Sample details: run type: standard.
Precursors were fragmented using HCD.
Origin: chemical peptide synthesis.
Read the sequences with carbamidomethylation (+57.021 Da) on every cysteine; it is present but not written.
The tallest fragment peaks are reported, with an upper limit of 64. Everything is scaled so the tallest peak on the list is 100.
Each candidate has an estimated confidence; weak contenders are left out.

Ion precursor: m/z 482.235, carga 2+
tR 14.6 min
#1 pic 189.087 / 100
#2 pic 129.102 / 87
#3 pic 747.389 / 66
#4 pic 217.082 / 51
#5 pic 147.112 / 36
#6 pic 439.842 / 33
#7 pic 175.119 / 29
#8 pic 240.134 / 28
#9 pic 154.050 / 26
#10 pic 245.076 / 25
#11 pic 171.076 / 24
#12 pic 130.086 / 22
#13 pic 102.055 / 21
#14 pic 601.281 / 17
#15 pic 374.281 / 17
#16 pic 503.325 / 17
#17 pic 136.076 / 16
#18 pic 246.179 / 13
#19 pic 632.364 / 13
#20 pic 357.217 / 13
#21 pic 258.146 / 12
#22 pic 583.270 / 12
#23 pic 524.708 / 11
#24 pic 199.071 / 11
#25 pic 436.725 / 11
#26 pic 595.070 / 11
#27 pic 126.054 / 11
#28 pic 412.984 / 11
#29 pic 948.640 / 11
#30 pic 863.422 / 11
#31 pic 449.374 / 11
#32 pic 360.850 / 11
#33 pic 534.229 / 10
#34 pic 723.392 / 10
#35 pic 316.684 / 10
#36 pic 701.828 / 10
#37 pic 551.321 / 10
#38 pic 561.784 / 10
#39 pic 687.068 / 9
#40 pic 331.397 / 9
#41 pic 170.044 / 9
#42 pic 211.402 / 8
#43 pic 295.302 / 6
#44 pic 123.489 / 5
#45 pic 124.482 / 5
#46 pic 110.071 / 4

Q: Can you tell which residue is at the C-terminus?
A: K = lysine.

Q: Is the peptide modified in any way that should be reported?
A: Modifications to report: none.

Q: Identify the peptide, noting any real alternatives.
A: {"SEDEEKVK": "99%"}

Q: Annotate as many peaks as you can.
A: immonium E at 102.055, y1-H2O at 129.102, y1-NH3 at 130.086, y1 at 147.112, a2 at 189.087, b2-H2O at 199.071, b2 at 217.082, y2 at 246.179, y5++ at 316.684, y3 at 374.281, y4 at 503.325, y5 at 632.364, y6 at 747.389

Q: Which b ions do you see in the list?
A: b2.

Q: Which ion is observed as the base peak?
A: The ion a2 accounts for m/z 189.087: the first 2 residues (SE), charge 1+, minus CO.

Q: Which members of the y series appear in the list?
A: y1, y2, y3, y4, y5 and y6.